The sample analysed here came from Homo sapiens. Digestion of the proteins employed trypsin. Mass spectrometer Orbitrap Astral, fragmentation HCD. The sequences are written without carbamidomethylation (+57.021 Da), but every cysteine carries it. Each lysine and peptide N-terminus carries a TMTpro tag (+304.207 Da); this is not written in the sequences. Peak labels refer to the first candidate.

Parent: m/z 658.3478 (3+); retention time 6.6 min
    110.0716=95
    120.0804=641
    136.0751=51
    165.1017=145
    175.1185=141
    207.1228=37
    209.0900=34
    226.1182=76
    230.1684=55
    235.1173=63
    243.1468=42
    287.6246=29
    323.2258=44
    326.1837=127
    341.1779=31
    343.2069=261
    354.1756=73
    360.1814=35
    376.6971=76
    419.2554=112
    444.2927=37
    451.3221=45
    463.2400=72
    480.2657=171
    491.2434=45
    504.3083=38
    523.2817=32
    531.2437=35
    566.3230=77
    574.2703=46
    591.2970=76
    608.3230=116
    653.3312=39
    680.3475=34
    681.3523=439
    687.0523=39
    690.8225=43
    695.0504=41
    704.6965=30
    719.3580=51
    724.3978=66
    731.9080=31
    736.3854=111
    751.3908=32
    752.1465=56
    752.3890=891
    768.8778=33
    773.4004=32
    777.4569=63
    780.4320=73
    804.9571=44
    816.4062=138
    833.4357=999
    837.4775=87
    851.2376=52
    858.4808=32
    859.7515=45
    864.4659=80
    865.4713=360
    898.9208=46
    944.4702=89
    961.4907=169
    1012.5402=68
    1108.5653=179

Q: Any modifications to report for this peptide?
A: None to report.

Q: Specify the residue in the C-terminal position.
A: R = arginine.

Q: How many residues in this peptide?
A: It contains 14 residues.

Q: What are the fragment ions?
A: 175.1185 y1 +R, 343.2069 y3 +PA, 480.2657 y4 +H, 608.3230 y5 +Q, 736.3854 y6 +Q, 833.4357 y7 +P, 961.4907 y8 +Q, 1108.5653 y9 +F, 419.2554 b1 +N, 566.3230 b2 +F, 681.3523 b3 +D, 752.3890 b4 +A, 865.4713 b5 +L, 1012.5402 b6 +F, 326.1837 y3-NH3, 463.2400 y4-NH3, 591.2970 y5-NH3, 719.3580 y6-NH3, 360.1814 y6-NH3++, 816.4062 y7-NH3, 944.4702 y8-NH3, 768.8778 y13-H2O++, 724.3978 a4, 837.4775 a5, 207.1228 int. HP-CO, 226.1182 int. QP, 235.1173 int. HP, 354.1756 int. QPQ, 110.0716 imm. H, 120.0804 imm. F

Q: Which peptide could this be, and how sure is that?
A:
- NFDALFQPQQHPAR, 99%